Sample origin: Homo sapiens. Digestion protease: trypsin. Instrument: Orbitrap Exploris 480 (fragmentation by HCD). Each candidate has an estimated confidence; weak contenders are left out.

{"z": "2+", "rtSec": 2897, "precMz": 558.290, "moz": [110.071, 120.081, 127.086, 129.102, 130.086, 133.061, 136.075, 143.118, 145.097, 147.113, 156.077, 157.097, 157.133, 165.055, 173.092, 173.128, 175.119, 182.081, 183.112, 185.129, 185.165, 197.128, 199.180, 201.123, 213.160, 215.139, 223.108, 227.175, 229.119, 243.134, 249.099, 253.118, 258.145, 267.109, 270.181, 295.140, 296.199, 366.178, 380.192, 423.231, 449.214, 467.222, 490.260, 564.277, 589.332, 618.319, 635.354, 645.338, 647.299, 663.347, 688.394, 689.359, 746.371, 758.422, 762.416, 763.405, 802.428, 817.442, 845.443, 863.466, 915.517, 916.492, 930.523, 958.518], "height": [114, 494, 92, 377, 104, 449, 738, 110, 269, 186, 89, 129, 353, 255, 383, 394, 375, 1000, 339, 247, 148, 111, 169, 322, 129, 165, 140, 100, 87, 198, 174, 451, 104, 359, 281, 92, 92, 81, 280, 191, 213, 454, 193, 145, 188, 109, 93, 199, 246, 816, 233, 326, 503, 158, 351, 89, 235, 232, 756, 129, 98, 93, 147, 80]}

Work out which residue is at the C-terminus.
Tyrosine, written Y.

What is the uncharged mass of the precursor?
From (m/z − 1.00728) × 2 we get 1114.565 Da.

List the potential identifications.
EHLSPVVTAY (0.99)

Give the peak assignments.
ion	m/z
H immonium	110.071
Y immonium	136.075
y1	182.081
b2-H2O	249.099
y2	253.118
b2	267.109
PVV internal	296.199
b3	380.192
b8-H2O++	423.231
b4-H2O	449.214
b4	467.222
b5	564.277
a6	635.354
b6-H2O	645.338
b6	663.347
b7	762.416
b8-H2O	845.443
b8	863.466
b9-H2O	916.492

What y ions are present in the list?
y1 and y2.

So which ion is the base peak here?
m/z 182.081: y1, the last residue (Y), charge 1+.

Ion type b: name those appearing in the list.
b2, b3, b4, b5, b6, b7 and b8.